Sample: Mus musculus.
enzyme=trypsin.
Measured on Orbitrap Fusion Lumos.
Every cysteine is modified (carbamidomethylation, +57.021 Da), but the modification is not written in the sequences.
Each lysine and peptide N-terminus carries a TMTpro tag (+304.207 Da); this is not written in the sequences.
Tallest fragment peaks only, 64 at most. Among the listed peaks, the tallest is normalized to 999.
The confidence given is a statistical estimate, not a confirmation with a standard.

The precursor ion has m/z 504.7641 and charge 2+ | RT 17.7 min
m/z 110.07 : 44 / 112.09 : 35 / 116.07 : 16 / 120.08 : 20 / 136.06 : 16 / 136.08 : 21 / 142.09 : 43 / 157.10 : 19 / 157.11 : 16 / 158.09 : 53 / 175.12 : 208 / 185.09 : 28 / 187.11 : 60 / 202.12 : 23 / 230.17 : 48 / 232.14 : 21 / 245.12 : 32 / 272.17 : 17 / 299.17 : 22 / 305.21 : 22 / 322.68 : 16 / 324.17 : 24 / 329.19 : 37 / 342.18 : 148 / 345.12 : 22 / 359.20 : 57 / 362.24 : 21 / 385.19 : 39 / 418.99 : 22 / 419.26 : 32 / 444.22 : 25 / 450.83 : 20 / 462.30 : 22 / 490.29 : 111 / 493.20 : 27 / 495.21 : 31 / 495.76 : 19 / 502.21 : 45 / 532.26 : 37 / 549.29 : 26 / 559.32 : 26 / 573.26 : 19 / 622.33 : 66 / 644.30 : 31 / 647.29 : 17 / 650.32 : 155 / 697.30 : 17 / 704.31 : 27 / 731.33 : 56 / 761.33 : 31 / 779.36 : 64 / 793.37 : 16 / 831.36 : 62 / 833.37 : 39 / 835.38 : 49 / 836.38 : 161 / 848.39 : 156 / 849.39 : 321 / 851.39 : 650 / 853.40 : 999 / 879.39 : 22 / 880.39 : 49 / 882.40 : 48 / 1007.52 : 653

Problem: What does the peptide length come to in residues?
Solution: Number of residues: 7.

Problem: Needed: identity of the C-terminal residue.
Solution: Arginine, written R.

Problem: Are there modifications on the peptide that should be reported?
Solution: The answer is no.

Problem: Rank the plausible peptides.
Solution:
1. GGACPSR 0.99

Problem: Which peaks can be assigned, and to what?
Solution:
  112.09 Imm-R-NH3
  157.11 y1-H2O
  158.09 y1-NH3
  175.12 y1
  245.12 y2-NH3
  305.21 cleaved tag
  342.18 y3-NH3
  359.20 y3
  362.24 b1
  419.26 b2
  462.30 a3
  490.29 b3
  495.76 parent-H2O++
  502.21 y4-NH3
  622.33 a4
  647.29 y6
  650.32 b4

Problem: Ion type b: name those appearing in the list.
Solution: b1, b2, b3 and b4.

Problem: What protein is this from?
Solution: Histone-lysine N-methyltransferase EHMT2 (Ehmt2, Q9Z148), residues 176 to 182.

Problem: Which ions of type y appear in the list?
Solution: y1, y3 and y6.